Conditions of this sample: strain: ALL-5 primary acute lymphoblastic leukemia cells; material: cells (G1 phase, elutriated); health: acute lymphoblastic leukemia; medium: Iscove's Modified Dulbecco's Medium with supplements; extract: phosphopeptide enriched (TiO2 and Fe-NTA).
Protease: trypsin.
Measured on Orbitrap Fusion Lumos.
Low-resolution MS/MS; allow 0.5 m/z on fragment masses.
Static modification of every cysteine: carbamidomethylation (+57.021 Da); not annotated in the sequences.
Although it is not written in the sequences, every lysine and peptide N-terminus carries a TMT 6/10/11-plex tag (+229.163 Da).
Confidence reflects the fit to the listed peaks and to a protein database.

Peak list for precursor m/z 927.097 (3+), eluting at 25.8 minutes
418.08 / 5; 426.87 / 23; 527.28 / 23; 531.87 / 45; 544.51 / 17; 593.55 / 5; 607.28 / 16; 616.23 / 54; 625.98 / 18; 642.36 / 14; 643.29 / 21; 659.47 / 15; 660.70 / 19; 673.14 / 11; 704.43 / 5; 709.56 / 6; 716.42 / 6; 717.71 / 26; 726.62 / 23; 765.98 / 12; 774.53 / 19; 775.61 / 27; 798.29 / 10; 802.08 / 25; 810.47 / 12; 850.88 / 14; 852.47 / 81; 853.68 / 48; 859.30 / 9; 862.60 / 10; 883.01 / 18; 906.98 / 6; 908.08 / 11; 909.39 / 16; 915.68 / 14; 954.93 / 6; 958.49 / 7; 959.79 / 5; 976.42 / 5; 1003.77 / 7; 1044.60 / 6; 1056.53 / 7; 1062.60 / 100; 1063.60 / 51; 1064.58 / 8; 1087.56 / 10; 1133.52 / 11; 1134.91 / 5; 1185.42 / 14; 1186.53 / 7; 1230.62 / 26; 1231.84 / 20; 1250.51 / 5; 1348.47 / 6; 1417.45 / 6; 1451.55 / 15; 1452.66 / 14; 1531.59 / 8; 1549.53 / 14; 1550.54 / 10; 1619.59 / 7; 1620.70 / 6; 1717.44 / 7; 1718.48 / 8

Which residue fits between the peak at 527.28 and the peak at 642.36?
The distance between the peaks is 115.08, which fits the residue mass of aspartate (D), 115.03.

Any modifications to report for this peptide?
Yes. To be listed: phosphorylation on S6.

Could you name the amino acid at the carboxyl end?
Arginine (R).

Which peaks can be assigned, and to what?
527.28	y4
642.36	y5 +D
852.47	y7 +PL
426.87	y7²⁺
1062.60	y9 +PL
531.87	y9²⁺
1133.52	y10 +A
1230.62	y11 +P
616.23	y11²⁺
673.14	y12²⁺ +N
716.42	y13²⁺ +S
798.29	y14²⁺ +Y
862.60	y15²⁺ +E
659.47	b4
774.53	b5 +D
1056.53	b7 +S[Phospho]D
1185.42	b8 +E
1348.47	b9 +Y
1549.53	b11 +SN
775.61	b11²⁺
908.08	b14²⁺ +PAP
1044.60	y9-H2O
958.49	b7-H3PO4
1087.56	b8-H3PO4
625.98	b9-H3PO4²⁺
1531.59	b11-H2O
726.62	b11-H3PO4²⁺
810.47	b13-H3PO4²⁺
915.68	b15-H3PO4²⁺
859.30	b13²⁺ or b14-H3PO4²⁺
1063.60	y9 isotope
1186.53	b8 isotope
1550.54	b11 isotope

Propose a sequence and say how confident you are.
STLQDS[Phospho]DEYSNPAPLPLDQHSR
Reliability: 98%

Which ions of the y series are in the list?
y4, y5, y7, y9, y10, y11, y12, y13, y14 and y15.

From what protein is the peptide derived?
Leupaxin (LPXN, O60711), residues 14 to 35.

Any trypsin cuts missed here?
Zero.